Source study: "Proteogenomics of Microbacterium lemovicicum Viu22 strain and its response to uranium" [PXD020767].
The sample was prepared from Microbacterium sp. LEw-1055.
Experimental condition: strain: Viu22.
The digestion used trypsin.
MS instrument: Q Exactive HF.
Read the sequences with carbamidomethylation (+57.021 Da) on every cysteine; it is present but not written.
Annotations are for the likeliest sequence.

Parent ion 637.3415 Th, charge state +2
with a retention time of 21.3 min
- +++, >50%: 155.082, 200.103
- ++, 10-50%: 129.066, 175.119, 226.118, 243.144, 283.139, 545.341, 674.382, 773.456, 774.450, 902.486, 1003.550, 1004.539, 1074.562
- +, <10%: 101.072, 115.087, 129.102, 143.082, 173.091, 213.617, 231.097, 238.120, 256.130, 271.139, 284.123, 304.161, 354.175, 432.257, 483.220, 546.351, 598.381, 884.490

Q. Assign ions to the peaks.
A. y1 175.119; y2 304.161; y3 432.257; y4 545.341; y5 674.382; y6 773.456; y7 902.486; y8 1003.550; b2 129.066; b3 200.103; b4 271.139; y7-H2O 884.490; b5-H2O 354.175; b6-H2O 483.220; a2 101.072; a4 243.144; internal AA-CO 115.087; internal AA 143.082; internal AT-H2O 155.082; internal AT 173.091; internal TE 231.097

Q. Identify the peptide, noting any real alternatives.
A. AGAATEVELKER
Probability correct: 99%

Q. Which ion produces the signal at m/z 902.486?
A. mz=902.486; ion=y7; description=the last 7 residues (EVELKER), charge 1+

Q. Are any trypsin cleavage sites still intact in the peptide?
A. After K10; 1 in total.

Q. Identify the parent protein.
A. Chaperonin GroEL (groL1, A0A4Y3QIR6, Microbacterium testaceum), residues 379 to 390 (other genes whose proteins hold it: 4).